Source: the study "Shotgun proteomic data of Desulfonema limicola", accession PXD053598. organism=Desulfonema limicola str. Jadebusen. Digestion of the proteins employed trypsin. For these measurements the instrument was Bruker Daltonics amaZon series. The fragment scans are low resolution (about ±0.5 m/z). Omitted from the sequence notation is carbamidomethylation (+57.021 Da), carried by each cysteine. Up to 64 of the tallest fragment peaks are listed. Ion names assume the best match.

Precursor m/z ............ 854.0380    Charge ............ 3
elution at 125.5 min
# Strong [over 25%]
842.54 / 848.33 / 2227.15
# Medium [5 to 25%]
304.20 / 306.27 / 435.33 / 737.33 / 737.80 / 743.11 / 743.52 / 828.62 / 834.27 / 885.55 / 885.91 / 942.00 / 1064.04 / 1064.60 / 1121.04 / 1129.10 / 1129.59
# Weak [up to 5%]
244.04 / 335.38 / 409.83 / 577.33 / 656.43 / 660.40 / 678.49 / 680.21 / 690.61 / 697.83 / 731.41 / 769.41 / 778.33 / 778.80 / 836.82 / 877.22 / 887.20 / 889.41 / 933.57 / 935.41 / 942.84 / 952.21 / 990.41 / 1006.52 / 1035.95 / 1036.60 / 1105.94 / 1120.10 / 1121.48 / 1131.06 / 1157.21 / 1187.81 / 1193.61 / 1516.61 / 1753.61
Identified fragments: [(304.20, "y2"), (306.27, "a2"), (409.83, "y6^2"), (435.33, "b3"), (656.43, "b11-18^2"), (660.40, "b6-18"), (678.49, "b6"), (690.61, "y17^3"), (697.83, "y11^2"), (743.11, "y19^3"), (828.62, "y13^2"), (848.33, "precursor-18^3"), (885.55, "y14^2"), (933.57, "y7"), (942.00, "y15^2"), (1120.10, "b19-18^2"), (1129.10, "b19^2"), (1187.81, "y20^2"), (1193.61, "b20^2"), (2227.15, "y19")]
Matches: {"WFTGGELNTCYNALDYHVDER": "99%"}
Formula: C113H158N30O37S | Calculated mass: 2559.1125 Da | Explained intensity: 60% | Bond coverage: 12 of 20 | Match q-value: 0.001 | Protein: Propionate-CoA ligase (prpE2, A0A975BCD6) | Location: 47-67 | Taxon: Desulfonema limicola | Residues whose order the peaks leave open: G5-E6, T9-C10, Y11-L14, Y16-D19